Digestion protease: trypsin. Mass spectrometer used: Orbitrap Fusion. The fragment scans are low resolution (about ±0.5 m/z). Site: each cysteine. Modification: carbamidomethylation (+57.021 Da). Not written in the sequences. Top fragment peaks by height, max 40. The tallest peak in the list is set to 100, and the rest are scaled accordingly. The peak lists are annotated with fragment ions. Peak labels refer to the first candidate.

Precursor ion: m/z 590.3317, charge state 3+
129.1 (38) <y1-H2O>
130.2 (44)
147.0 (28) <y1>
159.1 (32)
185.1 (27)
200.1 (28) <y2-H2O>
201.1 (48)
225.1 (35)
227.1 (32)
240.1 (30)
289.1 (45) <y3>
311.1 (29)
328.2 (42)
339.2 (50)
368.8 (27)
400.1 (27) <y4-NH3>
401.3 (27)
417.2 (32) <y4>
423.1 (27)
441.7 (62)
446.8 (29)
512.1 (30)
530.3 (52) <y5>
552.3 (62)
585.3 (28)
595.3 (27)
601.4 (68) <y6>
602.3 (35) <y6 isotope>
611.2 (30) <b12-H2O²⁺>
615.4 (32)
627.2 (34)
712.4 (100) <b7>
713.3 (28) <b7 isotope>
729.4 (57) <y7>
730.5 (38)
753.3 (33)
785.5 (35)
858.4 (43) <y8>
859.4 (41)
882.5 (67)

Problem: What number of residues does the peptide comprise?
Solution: The peptide has 17 residues.

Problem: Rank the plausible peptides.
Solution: IGLISVEQAEQAIQAAK, confident, 99%

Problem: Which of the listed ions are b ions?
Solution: b7.

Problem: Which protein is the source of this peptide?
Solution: L-glutamate gamma-semialdehyde dehydrogenase (Tery_3446, Q10YY5), residues 534 to 550.

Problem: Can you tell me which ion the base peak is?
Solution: The ion at m/z 712.4 is b7, corresponding to the first 7 residues (IGLISVE), charge 1+.

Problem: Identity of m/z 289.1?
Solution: The ion at m/z 289.1 is y3, corresponding to the last 3 residues (AAK), charge 1+.